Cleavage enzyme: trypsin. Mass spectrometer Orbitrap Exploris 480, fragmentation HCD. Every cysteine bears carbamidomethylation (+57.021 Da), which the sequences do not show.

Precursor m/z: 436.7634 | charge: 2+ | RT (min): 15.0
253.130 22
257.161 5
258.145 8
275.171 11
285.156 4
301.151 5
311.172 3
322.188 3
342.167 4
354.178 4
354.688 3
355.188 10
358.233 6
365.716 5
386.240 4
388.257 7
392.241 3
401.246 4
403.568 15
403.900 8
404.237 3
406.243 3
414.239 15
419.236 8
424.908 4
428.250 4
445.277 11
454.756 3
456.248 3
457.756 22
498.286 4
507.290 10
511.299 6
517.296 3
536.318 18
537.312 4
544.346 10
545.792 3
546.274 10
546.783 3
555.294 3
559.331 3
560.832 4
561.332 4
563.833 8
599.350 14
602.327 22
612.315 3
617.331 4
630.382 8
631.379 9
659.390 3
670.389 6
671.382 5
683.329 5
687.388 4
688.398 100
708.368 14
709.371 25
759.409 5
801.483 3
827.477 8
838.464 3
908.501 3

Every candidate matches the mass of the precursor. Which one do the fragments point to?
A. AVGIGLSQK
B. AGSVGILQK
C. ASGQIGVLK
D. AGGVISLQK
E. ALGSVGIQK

Selected: E, ALGSVGIQK. Matched b and y ion counts: 3 for A, 4 for B, 2 for C, 5 for D and 9 for E.

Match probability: 99%
Annotation: 257.161 = y2-H2O | 258.145 = y2-NH3 | 275.171 = y2 | 301.151 = int(GSVG) | 311.172 = b4-H2O | 388.257 = y3 | 392.241 = y8-H2O++ | 401.246 = y8++ | 428.250 = b5 | 445.277 = y4 | 544.346 = y5 | 631.379 = y6 | 670.389 = y7-H2O | 688.398 = y7 | 801.483 = y8